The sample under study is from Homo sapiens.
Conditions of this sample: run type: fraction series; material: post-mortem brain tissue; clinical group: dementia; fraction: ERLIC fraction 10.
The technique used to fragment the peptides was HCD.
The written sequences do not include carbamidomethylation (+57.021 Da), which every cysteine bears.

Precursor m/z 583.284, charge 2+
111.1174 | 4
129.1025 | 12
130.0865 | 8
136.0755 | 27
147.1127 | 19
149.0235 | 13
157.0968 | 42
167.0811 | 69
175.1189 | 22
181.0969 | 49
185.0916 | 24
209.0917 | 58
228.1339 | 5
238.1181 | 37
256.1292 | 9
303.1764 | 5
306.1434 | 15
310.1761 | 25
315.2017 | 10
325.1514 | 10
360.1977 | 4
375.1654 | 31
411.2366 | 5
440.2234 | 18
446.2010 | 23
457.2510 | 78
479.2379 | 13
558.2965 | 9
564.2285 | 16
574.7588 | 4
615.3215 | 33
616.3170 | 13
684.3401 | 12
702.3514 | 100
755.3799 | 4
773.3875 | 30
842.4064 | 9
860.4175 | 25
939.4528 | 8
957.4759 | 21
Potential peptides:
1. (pyro)-QPPSASGTPGQR [confident, 99%]
Elemental formula: C48H76N16O18 | Calculated mass: 1164.5523 Da | Intensity explained: 82% | Bond coverage: 10 of 11 | Observed mass: 1164.553 Da
Matched peaks: internal PS-CO (157.0968), internal PS-H2O (167.0811), y1+ (175.1189), a2+ (181.0969), internal PS (185.0916), b2+ (209.0917), internal PSA-H2O (238.1181), internal PSA (256.1292), y2+ (303.1764), b3+ (306.1434), y3+ (360.1977), b4-H2O+ (375.1654), y4-NH3+ (440.2234), b5-H2O+ (446.2010), y4+ (457.2510), y10++ (479.2379), y5+ (558.2965), y6+ (615.3215), y7-H2O+ (684.3401), y7+ (702.3514), y8-H2O+ (755.3799), y8+ (773.3875), y9-H2O+ (842.4064), y9+ (860.4175), y10-H2O+ (939.4528), y10+ (957.4759)